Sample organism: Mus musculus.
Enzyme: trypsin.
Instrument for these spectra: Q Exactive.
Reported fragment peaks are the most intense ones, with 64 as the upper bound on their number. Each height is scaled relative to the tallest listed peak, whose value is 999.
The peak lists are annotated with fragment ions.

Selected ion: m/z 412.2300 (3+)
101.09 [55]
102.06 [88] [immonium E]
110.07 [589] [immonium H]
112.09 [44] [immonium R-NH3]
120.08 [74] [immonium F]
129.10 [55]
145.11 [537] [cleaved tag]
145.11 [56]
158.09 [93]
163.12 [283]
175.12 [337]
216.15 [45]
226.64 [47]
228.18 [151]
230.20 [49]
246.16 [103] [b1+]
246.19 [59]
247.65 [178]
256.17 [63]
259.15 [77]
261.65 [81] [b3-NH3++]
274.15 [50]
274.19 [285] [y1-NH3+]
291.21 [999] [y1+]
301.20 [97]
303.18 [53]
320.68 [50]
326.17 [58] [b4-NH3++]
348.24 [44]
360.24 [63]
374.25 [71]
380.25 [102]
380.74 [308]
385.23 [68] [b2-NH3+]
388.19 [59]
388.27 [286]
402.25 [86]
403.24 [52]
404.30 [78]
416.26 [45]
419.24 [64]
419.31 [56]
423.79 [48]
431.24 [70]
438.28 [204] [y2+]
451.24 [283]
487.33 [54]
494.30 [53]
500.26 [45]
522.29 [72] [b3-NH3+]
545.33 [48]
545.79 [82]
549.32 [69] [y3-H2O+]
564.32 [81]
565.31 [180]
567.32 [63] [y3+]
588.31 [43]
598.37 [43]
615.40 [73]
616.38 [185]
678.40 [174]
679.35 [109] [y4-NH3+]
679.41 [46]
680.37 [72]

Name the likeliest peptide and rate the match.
{"[iTRAQ4plex]-TRHEEFK[iTRAQ4plex]": "highly likely"}

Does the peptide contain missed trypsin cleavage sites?
Cleavage was missed after R2, for a total of 1.

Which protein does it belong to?
Nucleobindin-2 (Nucb2, P81117), residues 172 to 178.

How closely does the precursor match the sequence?
Error -2.3 ppm vs. calculated m/z 412.2309.

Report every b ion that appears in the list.
b1.